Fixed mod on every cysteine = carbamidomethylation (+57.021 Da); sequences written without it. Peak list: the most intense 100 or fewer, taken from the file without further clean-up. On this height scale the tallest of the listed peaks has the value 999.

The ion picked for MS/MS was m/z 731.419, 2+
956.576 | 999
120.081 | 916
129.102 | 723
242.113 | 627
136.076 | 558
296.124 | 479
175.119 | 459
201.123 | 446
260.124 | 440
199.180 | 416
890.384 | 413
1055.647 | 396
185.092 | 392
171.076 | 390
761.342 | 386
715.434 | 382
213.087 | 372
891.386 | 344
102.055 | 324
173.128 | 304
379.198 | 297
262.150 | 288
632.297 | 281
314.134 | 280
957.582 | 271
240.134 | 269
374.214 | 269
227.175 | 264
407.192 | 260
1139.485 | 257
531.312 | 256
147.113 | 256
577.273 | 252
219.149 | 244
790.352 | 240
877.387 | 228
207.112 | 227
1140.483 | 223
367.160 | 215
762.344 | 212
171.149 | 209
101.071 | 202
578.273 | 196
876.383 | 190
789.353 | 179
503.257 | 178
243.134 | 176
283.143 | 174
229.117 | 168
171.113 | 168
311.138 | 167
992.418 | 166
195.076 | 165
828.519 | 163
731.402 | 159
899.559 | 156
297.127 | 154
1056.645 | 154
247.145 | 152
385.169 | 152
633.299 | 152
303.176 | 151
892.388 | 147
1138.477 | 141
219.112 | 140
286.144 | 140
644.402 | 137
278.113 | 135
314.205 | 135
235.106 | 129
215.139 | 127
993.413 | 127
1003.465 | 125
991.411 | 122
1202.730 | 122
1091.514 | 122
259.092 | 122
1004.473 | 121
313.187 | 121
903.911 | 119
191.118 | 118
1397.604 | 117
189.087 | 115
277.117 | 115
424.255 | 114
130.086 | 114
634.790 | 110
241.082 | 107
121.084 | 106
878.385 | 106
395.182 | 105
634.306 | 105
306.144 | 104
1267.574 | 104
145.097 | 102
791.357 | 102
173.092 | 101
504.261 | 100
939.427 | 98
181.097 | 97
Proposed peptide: TSAFVGAIAIGDLVK (prob. 0.99)
Modifications: none; Chemical formula: C67H112N16O20; Calculated monoisotopic mass: 1460.8239 Da; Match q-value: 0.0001; Protein: T-complex protein 1 subunit beta (TRIADDRAFT_61824, B3SC24); Position in protein: 39-53; Neutral mass: 1460.823 Da; Stretches of unproven order: T1-S2, G11-V14
Peak identities: 120.081 [Imm-F]; 121.084 [Imm-F 13C]; 129.102 [y1-H2O]; 130.086 [y1-NH3]; 147.113 [y1]; 171.076 [b2-H2O]; 189.087 [b2]; 242.113 [b3-H2O]; 260.124 [b3]; 306.144 [SAF internal]; 313.187 [GAIA internal]; 379.198 [a4]; 407.192 [b4]; 531.312 [y5]; 644.402 [y6]; 715.434 [y7]; 828.519 [y8]; 899.559 [y9]; 956.576 [y10]; 957.582 [y10 13C]; 1055.647 [y11]; 1056.645 [y11 13C]

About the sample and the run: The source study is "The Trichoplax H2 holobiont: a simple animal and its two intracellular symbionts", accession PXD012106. Sample organism: Trichoplax sp. H2. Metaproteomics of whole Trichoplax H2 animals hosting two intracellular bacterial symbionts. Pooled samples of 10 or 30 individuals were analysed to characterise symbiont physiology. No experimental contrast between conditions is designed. The sample: material: whole animals. Proteolysis was carried out with trypsin. Instrument: Q Exactive (fragmentation by HCD).